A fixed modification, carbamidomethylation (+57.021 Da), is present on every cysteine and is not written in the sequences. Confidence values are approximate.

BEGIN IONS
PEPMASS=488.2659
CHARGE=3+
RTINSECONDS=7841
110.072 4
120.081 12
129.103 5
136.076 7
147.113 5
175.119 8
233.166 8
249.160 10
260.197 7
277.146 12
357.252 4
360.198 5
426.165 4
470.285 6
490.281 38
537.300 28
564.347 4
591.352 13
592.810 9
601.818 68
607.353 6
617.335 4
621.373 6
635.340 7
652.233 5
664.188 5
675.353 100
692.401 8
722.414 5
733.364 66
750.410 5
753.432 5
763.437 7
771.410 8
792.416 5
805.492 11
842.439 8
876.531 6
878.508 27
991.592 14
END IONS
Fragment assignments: 120.081 [immonium F], 175.119 [y1], 233.166 [a2], 360.198 [y3], 537.300 [y9(2+)], 592.810 [y10-H2O(2+)], 601.818 [y10(2+)], 675.353 [y11(2+)], 733.364 [y6]
Best match: IFEALRPFEQGR (prob. 99%)
PTMs: none
Chemical formula: C67H103N19O18
Precursor error: +2.1 ppm
Intensity explained: 54%
Bond coverage: 6 of 11
Order taken from the database: A4-R6, P7-E9, Q10-G11

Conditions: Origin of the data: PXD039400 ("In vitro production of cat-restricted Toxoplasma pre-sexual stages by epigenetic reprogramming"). Species in the dataset: Homo sapiens and Toxoplasma gondii RH. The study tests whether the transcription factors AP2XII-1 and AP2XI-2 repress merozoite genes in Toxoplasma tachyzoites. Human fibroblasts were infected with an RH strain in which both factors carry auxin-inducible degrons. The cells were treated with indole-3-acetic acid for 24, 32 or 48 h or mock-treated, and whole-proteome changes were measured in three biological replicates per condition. Sample conditions: strain: RH AP2XII-1 mAID / AP2XI-2 mAID; material: infected human foreskin fibroblast cells; genotype: AP2XII-1 and AP2XI-2 conditional double knockdown (auxin-inducible degron); treatment: indole-3-acetic acid (AP2 depletion); time: 48 h; medium: DMEM with 10% fetal bovine serum. The peptides result from digestion with trypsin. Measured on Q Exactive HF.